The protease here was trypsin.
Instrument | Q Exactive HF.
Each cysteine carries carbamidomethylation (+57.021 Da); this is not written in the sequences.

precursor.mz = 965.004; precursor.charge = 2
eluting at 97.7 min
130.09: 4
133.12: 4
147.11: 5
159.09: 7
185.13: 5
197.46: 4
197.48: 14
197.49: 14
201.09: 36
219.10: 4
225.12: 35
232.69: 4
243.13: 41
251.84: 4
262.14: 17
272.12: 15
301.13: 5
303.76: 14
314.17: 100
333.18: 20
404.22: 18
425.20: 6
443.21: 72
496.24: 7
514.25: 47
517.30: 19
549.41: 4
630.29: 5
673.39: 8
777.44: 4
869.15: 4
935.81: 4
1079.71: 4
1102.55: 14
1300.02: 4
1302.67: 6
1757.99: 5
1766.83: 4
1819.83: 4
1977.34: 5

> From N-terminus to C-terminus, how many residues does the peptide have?
The peptide is 18 residues long.

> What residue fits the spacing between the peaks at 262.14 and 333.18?
Delta = 71.04; match: alanine (A) (residue mass 71.04).

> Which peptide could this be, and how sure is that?
[Acetyl]-SLAEAISLWNEGVLAADK (very high)

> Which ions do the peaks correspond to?
130.09 = y1-NH3+, 147.11 = y1+, 159.09 = Imm-W, 185.13 = internal LA, 201.09 = internal AE, 225.12 = b2-H2O+, 243.13 = b2+, 262.14 = y2+, 272.12 = internal AEA, 301.13 = internal WN, 314.17 = b3+, 333.18 = y3+, 404.22 = y4+, 425.20 = b4-H2O+, 443.21 = b4+, 496.24 = b5-H2O+, 514.25 = b5+, 517.30 = y5+, 673.39 = y7+, 1102.55 = y10+, 1302.67 = y12+